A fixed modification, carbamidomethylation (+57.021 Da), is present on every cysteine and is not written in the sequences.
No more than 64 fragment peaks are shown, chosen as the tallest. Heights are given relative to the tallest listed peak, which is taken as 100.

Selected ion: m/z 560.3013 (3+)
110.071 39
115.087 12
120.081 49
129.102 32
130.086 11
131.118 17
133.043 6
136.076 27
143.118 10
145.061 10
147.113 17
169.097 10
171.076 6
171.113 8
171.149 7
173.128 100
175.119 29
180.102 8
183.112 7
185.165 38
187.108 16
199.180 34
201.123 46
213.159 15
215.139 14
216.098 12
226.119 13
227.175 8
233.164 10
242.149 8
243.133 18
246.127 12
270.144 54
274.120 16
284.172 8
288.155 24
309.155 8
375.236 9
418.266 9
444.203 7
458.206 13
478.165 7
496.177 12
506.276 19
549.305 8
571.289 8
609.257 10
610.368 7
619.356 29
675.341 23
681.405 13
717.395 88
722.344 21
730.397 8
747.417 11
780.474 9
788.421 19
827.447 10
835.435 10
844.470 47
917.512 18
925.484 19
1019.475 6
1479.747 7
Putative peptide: LIEDHNIPQLMSLR, confident
Monoisotopic mass: 1677.8872 Da
Precursor mass error: -3.1 ppm
Cleavages seen: 8 of 13
Stretches of unproven order: E3-N6, S12-L13
Fragment annotation:
110.071 39 imm H
115.087 12 none
120.081 49 none
129.102 32 none
130.086 11 none
131.118 17 none
133.043 6 none
136.076 27 none
143.118 10 none
145.061 10 none
147.113 17 none
169.097 10 none
171.076 6 none
171.113 8 none
171.149 7 none
173.128 100 none
175.119 29 y1
180.102 8 none
183.112 7 none
185.165 38 none
187.108 16 none
199.180 34 a2
201.123 46 none
213.159 15 none
215.139 14 none
216.098 12 none
226.119 13 none
227.175 8 b2
233.164 10 none
242.149 8 none
243.133 18 none
246.127 12 none
270.144 54 none
274.120 16 none
284.172 8 none
288.155 24 none
309.155 8 none
375.236 9 y3
418.266 9 none
444.203 7 none
458.206 13 none
478.165 7 none
496.177 12 EDHN internal
506.276 19 y4
549.305 8 none
571.289 8 none
609.257 10 none
610.368 7 none
619.356 29 y5
675.341 23 none
681.405 13 none
717.395 88 none
722.344 21 b6
730.397 8 y6-NH3
747.417 11 y6
780.474 9 none
788.421 19 none
827.447 10 y7-NH3
835.435 10 b7
844.470 47 y7
917.512 18 none
925.484 19 none
1019.475 6 none
1479.747 7 none

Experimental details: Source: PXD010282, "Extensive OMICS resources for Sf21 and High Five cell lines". The study covers Spodoptera frugiperda and Trichoplusia ni. Sample conditions: strain: Sf21; material: cells; extract: tryptic peptides, high pH reversed-phase prefractionated; method: MaxQuant Andromeda peak list, HCD FTMS. Peptides were produced with trypsin as the protease. Charge deconvolution was applied to those fragments whose charge was readable.